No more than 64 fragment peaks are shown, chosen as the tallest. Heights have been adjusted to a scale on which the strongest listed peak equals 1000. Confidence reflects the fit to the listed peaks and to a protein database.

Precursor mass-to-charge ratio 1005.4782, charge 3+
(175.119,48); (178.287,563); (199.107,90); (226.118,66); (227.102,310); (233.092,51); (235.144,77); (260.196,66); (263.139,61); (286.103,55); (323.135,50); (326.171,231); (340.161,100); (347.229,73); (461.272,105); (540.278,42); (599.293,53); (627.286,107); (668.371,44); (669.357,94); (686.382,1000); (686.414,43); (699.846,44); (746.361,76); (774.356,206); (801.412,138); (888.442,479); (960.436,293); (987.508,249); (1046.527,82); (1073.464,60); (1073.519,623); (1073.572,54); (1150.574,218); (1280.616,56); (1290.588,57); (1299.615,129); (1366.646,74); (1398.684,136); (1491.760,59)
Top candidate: FVENHFWLPEVYSSEYVSDPQNSLK [0.99]
Mods: none
Formula: C140H196N32O43
Theoretical neutral mass: 3013.4134 Da
Precursor mass error: -0.2 ppm
Intensity explained: 82%
Cleavages seen: 15 of 24
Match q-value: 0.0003
Taxon: Escherichia coli
Identified fragments:
| m/z | ion |
|---|---|
| 686.382 | y6 |
| 1073.519 | b8 |
| 888.442 | y8 |
| 227.102 | int. PE |
| 960.436 | b7 |
| 987.508 | y9 |
| 326.171 | int. PEV |
| 1150.574 | y10 |
| 774.356 | b6 |
| 801.412 | y7 |
| 1398.684 | b11 |
| 1299.615 | b10 |
| 627.286 | b5 |
| 461.272 | y4 |
| 340.161 | int. PQN |
| 669.357 | y6-17 |
| 199.107 | int. PE-28 |
| 235.144 | int. VY-28 |
| 746.361 | a6 |
| 1366.646 | y12 |
| 347.229 | y3 |
| 260.196 | y2 |
| 226.118 | int. PQ |
| 263.139 | int. VY |
| 599.293 | a5 |
| 699.846 | b11^2+ |
| 668.371 | y6-18 |
| 540.278 | int. PQNSL |

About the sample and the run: The biological source of the sample is Escherichia coli. Recorded for this sample: run type: fraction series; strain: K12; material: affinity pull-down eluate from cell lysate; genotype: SPA-tagged nusG; treatment: anti-FLAG pull-down, bait NusG; extract: sulfo-SDA crosslinked tryptic peptides, peptide size exclusion fraction; fraction: SEC fraction 07. The protease used was trypsin. The measurements were made on Orbitrap Fusion Lumos.